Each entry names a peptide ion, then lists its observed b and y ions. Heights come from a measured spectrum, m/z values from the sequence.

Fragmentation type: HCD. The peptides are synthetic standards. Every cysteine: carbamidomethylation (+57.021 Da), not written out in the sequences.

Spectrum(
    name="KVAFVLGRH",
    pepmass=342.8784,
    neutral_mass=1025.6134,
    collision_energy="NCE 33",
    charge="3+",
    peaks={156.077: (37.01, "y(1)"), 185.103: (4.00, "y(3)^2+"), 228.171: (4.00, "b(2)"), 241.645: (21.00, "y(4)^2+"), 291.180: (4.00, "y(5)^2+"), 299.208: (12.00, "b(3)"), 312.178: (4.00, "y(2)"), 364.714: (3.00, "y(6)^2+"), 369.199: (100.00, "y(3)"), 400.232: (1.00, "y(7)^2+"), 446.276: (18.01, "b(4)"), 482.283: (73.00, "y(4)"), 545.345: (5.00, "b(5)"), 581.352: (14.00, "y(5)"), 728.420: (5.00, "y(6)"), 799.457: (3.00, "y(7)")}
)

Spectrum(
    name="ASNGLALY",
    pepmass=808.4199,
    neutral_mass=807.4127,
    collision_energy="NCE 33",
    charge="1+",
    peaks={182.081: (11.83, "y(1)"), 273.119: (10.75, "b(3)"), 295.165: (12.90, "y(2)"), 330.141: (100.00, "b(4)"), 443.225: (49.46, "b(5)"), 514.262: (44.09, "b(6)"), 627.346: (17.20, "b(7)")}
)

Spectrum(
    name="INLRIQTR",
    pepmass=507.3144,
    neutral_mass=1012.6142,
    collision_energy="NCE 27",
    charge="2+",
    peaks={175.119: (100.00, "y(1)"), 228.134: (60.99, "b(2)"), 276.167: (9.00, "y(2)"), 337.209: (6.00, "y(5)^2+"), 393.751: (32.01, "y(6)^2+"), 404.225: (22.00, "y(3)"), 450.772: (11.00, "y(7)^2+"), 497.319: (33.01, "b(4)"), 517.309: (74.02, "y(4)"), 738.462: (40.99, "b(6)"), 839.510: (52.00, "b(7)")}
)

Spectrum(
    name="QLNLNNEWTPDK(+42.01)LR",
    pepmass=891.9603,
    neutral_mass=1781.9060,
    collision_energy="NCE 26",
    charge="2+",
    peaks={175.119: (8.00, "y(1)"), 242.150: (16.00, "b(2)"), 288.203: (6.00, "y(2)"), 356.193: (17.00, "b(3)"), 458.309: (10.00, "y(3)"), 469.277: (8.00, "b(4)"), 573.336: (3.00, "y(4)"), 583.320: (5.00, "b(5)"), 670.388: (100.00, "y(5)"), 697.363: (2.00, "b(6)"), 714.367: (1.00, "y(11)^2+"), 771.436: (58.98, "y(6)"), 826.405: (4.00, "b(7)"), 827.931: (2.00, "y(13)^2+"), 957.515: (52.00, "y(7)"), 1012.485: (3.00, "b(8)"), 1086.558: (22.00, "y(8)"), 1113.532: (5.00, "b(9)"), 1200.601: (28.00, "y(9)"), 1314.644: (39.99, "y(10)"), 1325.612: (2.00, "b(11)"), 1427.728: (12.00, "y(11)"), 1541.771: (16.00, "y(12)")}
)